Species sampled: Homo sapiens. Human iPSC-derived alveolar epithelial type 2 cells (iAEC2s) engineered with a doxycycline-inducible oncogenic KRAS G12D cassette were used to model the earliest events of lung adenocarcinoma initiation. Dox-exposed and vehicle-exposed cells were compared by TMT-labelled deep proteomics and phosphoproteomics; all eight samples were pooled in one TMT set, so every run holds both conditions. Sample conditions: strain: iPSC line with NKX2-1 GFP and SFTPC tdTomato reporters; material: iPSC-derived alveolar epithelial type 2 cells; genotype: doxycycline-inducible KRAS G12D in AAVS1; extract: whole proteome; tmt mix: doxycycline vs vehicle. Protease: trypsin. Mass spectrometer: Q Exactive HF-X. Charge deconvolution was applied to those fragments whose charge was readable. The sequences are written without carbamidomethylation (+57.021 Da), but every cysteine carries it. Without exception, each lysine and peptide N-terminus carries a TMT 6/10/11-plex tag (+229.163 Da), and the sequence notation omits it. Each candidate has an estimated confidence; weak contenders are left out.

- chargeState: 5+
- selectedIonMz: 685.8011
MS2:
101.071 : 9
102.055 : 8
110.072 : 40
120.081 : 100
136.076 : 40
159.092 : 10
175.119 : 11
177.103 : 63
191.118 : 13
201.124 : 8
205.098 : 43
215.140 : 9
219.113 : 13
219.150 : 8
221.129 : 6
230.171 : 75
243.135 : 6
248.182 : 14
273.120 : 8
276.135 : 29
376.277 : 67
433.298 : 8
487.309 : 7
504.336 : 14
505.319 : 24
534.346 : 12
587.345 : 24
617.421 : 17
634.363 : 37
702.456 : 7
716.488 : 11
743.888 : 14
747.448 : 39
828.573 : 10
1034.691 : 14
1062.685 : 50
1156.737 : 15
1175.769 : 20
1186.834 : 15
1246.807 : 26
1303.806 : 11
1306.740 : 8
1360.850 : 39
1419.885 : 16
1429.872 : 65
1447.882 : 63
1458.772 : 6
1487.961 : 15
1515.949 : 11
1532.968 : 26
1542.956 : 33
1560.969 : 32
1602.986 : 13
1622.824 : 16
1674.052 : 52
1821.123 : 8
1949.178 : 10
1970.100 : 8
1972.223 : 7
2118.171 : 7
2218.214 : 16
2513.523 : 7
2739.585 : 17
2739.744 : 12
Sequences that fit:
1. AIKGPHLANSILFQSSGLTNGIIEEK - firm, 99%
Modified residues: only the fixed ones; Precursor mass error: -0.2 ppm; From protein: Guanine nucleotide-binding protein-like 3 (GNL3, Q9BVP2); Position in protein: 442-467; Taxon: Homo sapiens; Residues whose order the peaks leave open: A1-G4, P5-H6, S15-I22
Fragment assignments:
y1+	376.277
y2+	505.319
y3+	634.363
y4+	747.448
b4+	828.573
b6+	1062.685
b7+	1175.769
b8+	1246.807
b9+	1360.850
b10+	1447.882
b11+	1560.969
b12+	1674.052
b13+	1821.123
b14+	1949.178
y2-H2O+	487.309
b10-H2O+	1429.872
b11-H2O+	1542.956
a6+	1034.691
a10+	1419.885
a11+	1532.968
internal SI	201.124
internal LT	215.140
internal IE	243.135
internal ANS	273.120
internal FQ	276.135
Q immonium	101.071
E immonium	102.055
H immonium	110.072
F immonium	120.081
tag ion	230.171